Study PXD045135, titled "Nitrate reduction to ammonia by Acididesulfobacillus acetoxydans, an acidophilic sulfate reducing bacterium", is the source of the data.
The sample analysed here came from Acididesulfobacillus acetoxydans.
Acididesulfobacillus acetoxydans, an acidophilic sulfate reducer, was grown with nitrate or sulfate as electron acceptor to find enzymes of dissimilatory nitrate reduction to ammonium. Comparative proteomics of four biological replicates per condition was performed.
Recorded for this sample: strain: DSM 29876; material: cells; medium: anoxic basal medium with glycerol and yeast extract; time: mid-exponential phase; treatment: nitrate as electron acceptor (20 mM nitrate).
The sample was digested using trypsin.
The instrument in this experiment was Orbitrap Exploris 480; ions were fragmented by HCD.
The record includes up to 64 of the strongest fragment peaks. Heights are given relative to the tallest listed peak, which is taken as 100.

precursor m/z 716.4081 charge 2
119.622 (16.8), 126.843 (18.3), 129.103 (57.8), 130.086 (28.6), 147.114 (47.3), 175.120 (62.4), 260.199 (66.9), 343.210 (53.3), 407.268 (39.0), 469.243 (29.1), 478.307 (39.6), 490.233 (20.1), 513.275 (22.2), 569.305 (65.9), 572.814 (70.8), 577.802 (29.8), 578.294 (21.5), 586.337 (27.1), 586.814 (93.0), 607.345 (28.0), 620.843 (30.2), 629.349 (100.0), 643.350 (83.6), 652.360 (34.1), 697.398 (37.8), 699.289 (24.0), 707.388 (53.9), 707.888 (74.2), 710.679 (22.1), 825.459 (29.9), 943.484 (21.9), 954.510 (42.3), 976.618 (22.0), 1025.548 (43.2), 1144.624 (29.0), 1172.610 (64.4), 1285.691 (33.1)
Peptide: RVSPEKQEAFIK
Confidence: 0.99
Other candidates: none in contention
Modified residues: none
Calculated mass: 1430.7882 Da
Precursor error: +9.4 ppm
Intensity explained: 75%
Cleavages seen: 8 of 11
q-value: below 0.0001
From protein: Uncharacterized protein (DEACI_0772, A0A8S0WEH3)
Residues: 47-58
Peak annotations:
- y11-H2O++, 629.349
- b10++, 586.814
- b11++, 643.350
- prec-NH3++, 707.888
- y2, 260.199
- b5, 569.305
- b10, 1172.610
- y1-H2O, 129.103
- prec-H2O++, 707.388
- b3, 343.210
- y1, 147.114
- b9, 1025.548
- b8, 954.510
- y4, 478.307
- y3, 407.268
- b6, 697.398
- b11, 1285.691
- b7, 825.459
- b10-H2O++, 577.802
- b8-NH3++, 469.243
- y1-NH3, 130.086
- y5, 607.345
- b9++, 513.275
- b10-NH3++, 578.294